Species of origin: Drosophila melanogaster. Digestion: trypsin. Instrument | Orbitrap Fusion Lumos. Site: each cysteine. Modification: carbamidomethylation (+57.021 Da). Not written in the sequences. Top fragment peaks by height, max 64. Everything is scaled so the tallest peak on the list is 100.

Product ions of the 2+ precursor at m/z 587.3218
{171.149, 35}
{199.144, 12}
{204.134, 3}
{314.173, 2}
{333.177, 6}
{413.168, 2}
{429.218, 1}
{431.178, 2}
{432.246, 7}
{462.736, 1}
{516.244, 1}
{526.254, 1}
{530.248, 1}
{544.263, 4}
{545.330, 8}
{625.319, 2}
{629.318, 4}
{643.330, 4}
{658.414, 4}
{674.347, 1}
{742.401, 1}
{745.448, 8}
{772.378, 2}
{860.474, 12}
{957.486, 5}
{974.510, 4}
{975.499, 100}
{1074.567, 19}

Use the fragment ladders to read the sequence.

Precursor: m/z 587.3218; charge: 2+; neutral mass: 1172.629 Da.

The y ladder begins at 19.018 (water plus a proton) and is read from the C-terminus:
y2 204.134: +185.116 = tentatively G + K, order unknown
y3 333.177: +129.043 = E
y4 432.246: +99.069 = V
y5 545.330: +113.084 = L/I
y6 658.414: +113.084 = L/I
y7 745.448: +87.034 = S
y8 860.474: +115.026 = D
y9 975.499: +115.025 = D
y10 1074.567: +99.068 = V
How far from the last y ion to MH+? 99.07 = V

From the N-terminus, the b series, with one proton (1.007) as its origin:
b2 199.144: +198.137 = a mass that would fit V + V
b3 314.173: +115.029 = D
b ion 629.318: +315.145 = unidentified residues
b ion 742.401: +113.083 = L/I

These steps get as far as VVDDSLLVE[185.116 Da], leaving the gaps open. I and L are not distinguished.

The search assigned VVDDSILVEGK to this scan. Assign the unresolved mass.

Gap 185.116 -> GK (185.116)
Its calculated mass is 1172.629 Da, and the precursor gives 1172.629.

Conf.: confident
Fragment assignments: 171.15 = a2, 199.14 = b2, 204.13 = y2, 314.17 = b3, 333.18 = y3, 431.18 = DDSI internal, 432.25 = y4, 545.33 = y5, 629.32 = b6, 658.41 = y6, 742.40 = b7, 745.45 = y7, 860.47 = y8, 957.49 = y9-H2O, 975.50 = y9, 1074.57 = y10